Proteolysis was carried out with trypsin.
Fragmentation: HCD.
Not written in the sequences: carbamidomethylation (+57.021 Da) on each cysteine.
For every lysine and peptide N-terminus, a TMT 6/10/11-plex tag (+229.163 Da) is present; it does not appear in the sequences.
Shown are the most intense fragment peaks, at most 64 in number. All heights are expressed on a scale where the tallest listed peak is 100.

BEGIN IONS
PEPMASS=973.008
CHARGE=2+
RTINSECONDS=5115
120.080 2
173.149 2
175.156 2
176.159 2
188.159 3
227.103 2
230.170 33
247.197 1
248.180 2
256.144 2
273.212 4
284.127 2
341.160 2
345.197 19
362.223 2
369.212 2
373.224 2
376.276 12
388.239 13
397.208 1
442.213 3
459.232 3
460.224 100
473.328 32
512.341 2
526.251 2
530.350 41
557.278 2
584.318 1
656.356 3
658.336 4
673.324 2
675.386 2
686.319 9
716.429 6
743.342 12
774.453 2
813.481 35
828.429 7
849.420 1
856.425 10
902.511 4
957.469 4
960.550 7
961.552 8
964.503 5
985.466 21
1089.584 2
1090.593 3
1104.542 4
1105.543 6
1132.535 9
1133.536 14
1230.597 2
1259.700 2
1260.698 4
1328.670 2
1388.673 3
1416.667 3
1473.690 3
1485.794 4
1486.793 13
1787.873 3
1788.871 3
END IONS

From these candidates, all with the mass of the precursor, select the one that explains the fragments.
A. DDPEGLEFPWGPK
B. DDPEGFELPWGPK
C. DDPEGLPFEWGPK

A, which is DDPEGLEFPWGPK. Matched ions (b and y): 17 for A, 13 for B and 13 for C.

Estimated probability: 99%
Annotated peaks: [(120.080, "imm F"), (227.103, "int(PE)"), (230.170, "cleaved tag"), (341.160, "int(PWG)"), (345.197, "b1+"), (376.276, "y1+"), (397.208, "int(PEGL)"), (442.213, "b2-H2O+"), (460.224, "b2+"), (473.328, "y2+"), (512.341, "y3-H2O+"), (526.251, "int(PEGLE)"), (530.350, "y3+"), (557.278, "b3+"), (673.324, "int(PEGLEF)"), (686.319, "b4+"), (716.429, "y4+"), (743.342, "b5+"), (813.481, "y5+"), (828.429, "a6+"), (856.425, "b6+"), (957.469, "a7+"), (960.550, "y6+"), (961.552, "y6+ M+1"), (964.503, "prec-NH3++"), (985.466, "b7+"), (1089.584, "y7+"), (1104.542, "a8+"), (1132.535, "b8+"), (1259.700, "y9+"), (1485.794, "y11+")]